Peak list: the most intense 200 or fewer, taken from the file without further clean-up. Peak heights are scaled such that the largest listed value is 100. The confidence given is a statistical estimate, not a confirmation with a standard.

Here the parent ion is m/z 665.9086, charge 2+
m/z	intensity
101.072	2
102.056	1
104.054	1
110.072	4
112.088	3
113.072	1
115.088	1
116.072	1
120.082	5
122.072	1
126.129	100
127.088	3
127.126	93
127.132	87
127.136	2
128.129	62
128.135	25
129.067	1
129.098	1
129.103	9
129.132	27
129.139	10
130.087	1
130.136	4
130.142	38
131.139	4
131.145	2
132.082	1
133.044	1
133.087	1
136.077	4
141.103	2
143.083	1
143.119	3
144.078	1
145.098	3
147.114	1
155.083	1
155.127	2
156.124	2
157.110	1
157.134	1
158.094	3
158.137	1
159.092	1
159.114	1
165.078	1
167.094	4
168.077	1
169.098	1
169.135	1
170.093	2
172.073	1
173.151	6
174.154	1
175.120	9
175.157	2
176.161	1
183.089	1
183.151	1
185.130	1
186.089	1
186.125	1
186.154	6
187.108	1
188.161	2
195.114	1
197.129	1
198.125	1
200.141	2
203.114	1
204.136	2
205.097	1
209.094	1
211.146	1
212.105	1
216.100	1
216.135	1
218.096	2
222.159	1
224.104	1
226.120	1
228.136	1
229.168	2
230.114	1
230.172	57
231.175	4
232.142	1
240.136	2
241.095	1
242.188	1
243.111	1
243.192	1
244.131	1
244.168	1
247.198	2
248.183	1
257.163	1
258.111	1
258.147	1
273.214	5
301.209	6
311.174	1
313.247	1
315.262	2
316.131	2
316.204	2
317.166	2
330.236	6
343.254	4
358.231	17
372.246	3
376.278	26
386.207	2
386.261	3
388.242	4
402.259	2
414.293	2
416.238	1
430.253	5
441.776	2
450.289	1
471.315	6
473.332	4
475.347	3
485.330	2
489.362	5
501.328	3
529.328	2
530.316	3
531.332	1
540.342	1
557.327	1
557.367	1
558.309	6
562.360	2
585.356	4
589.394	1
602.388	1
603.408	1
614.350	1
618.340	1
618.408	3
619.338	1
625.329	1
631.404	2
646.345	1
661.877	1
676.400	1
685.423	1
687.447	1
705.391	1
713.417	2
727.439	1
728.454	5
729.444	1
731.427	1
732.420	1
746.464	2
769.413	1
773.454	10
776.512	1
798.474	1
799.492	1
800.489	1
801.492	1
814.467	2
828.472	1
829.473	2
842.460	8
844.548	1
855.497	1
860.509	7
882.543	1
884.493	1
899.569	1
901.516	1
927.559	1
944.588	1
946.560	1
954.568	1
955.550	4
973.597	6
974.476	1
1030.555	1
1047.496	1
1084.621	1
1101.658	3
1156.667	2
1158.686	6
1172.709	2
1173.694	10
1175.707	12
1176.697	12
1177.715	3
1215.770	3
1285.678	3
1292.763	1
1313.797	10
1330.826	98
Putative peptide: (+229.16)-QLNQEIK(+229.16) [very high]
Chemical formula: C53[13C]8H105N13[15N]2O17; Calculated monoisotopic mass: 1329.8022 Da; Matched intensity: 60%; Bonds covered: 6 of 6; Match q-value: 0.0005; Protein: D-lactate dehydrogenase (cytochrome) (dld, Q0K755); Measured neutral mass: 1329.803 Da
Peak assignments: imm Q = 101.072 | imm E = 102.056 | reporter ion = 126.129 | reporter ion = 127.126 | reporter ion = 127.132 | reporter ion = 127.136 | reporter ion = 128.129 | reporter ion = 128.135 | reporter ion = 129.132 | reporter ion = 129.139 | reporter ion = 130.136 | reporter ion = 130.142 | reporter ion = 131.139 | reporter ion = 131.145 | cleaved tag = 230.172 | cleaved tag isotope = 231.175 | a1 = 330.236 | b1 = 358.231 | y1 = 376.278 | b2 = 471.315 | y2 = 489.362 | a3 = 557.367 | b3 = 585.356 | y3 = 618.408 | a4 = 685.423 | b4 = 713.417 | y4-H2O = 728.454 | y4-NH3 = 729.444 | y4 = 746.464 | a5 = 814.467 | b5 = 842.460 | y5 = 860.509 | b6 = 955.550 | y6 = 973.597

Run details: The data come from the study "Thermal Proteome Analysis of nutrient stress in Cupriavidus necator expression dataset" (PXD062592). In terms of species, the sample is from Cupriavidus necator H16. Sample details: strain: H16; material: cells. Proteins were digested with trypsin. Spectrometer: Q Exactive. These are deconvoluted peaks, so an ion of higher charge, the precursor included, can appear at its 1+ m/z.